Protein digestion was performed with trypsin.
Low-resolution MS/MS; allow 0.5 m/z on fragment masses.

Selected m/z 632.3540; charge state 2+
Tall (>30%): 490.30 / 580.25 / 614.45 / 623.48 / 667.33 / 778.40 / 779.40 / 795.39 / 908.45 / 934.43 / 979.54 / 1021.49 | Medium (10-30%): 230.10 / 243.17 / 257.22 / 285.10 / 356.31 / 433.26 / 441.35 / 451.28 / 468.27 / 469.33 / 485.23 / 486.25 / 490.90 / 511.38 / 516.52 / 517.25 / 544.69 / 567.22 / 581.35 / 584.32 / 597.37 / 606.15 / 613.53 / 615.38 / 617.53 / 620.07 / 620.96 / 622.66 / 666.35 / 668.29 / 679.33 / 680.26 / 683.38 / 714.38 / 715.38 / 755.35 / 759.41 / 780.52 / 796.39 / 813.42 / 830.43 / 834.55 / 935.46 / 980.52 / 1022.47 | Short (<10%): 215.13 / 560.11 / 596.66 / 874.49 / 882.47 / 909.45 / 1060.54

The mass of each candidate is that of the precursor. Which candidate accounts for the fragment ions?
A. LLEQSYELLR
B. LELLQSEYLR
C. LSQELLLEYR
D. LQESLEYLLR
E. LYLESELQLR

Option: B; peptide: LELLQSEYLR. Totals of matched b and y ions: 3 for A, 12 for B, 3 for C, 2 for D and 2 for E.

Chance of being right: 90%
Explained peaks:
215.13,a2
243.17,b2
356.31,b3
433.26,y3-H2O
441.35,a4
451.28,y3 or b4-H2O
469.33,b4
511.38,y8++
580.25,y4
581.35,y4 iso1
597.37,b5
623.48,parent-H2O++
666.35,b6-H2O
667.33,y5
668.29,y5 iso1
778.40,y6-NH3
779.40,y6-NH3 iso1
795.39,y6
813.42,b7
908.45,y7
909.45,y7 iso1
1021.49,y8
1022.47,y8 iso1